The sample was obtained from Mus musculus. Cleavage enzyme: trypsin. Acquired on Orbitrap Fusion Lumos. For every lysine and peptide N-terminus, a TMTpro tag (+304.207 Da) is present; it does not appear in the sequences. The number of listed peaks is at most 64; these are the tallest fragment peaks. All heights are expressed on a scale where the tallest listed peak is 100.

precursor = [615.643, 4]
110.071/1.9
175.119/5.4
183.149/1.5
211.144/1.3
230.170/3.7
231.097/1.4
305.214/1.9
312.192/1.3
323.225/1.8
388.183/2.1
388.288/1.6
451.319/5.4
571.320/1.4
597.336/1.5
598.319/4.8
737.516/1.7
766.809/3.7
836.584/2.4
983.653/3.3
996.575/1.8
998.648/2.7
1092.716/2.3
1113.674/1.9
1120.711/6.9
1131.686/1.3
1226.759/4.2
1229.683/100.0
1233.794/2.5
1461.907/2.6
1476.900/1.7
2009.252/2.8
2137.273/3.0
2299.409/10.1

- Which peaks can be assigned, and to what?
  {"y1": 451.319, "y3": 998.648, "y4": 1113.674, "y5": 1226.759, "y7": 1476.900, "b1": 737.516, "b2": 836.584, "b3": 983.653, "b4": 1120.711, "b5": 1233.794, "b7": 1461.907, "b9": 2009.252, "a4": 1092.716, "imm. H": 110.071, "tag ion": 305.214}

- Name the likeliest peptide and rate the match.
  KVFHILDKDK (prob. 99%)

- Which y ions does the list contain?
  y1, y3, y4, y5 and y7.